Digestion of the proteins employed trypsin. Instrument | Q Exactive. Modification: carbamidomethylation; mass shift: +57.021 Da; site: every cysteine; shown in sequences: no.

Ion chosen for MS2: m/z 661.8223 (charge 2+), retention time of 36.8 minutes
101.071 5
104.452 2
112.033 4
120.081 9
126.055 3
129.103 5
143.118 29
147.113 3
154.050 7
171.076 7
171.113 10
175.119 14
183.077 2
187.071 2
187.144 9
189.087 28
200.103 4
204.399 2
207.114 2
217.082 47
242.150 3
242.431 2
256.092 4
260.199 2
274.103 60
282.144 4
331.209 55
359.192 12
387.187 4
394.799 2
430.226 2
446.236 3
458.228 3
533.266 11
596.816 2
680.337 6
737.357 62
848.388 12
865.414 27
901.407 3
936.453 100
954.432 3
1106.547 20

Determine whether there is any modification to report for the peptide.
Negative.

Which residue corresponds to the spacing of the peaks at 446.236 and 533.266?
They sit 87.030 apart, and that matches serine (S) (residue mass 87.032).

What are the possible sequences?
SEGIAQGFSDGVR
How sure: 99%

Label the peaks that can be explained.
* 101.071 = immonium Q
* 120.081 = immonium F
* 143.118 = GI-CO internal
* 171.113 = GI internal
* 175.119 = y1+
* 187.071 = EG internal
* 189.087 = a2+
* 200.103 = AQ internal
* 217.082 = b2+
* 242.150 = GIA internal
* 256.092 = b3-H2O+
* 274.103 = b3+
* 331.209 = y3+
* 359.192 = a4+
* 387.187 = b4+
* 446.236 = y4+
* 458.228 = b5+
* 533.266 = y5+
* 680.337 = y6+
* 737.357 = y7+
* 848.388 = y8-NH3+
* 865.414 = y8+
* 936.453 = y9+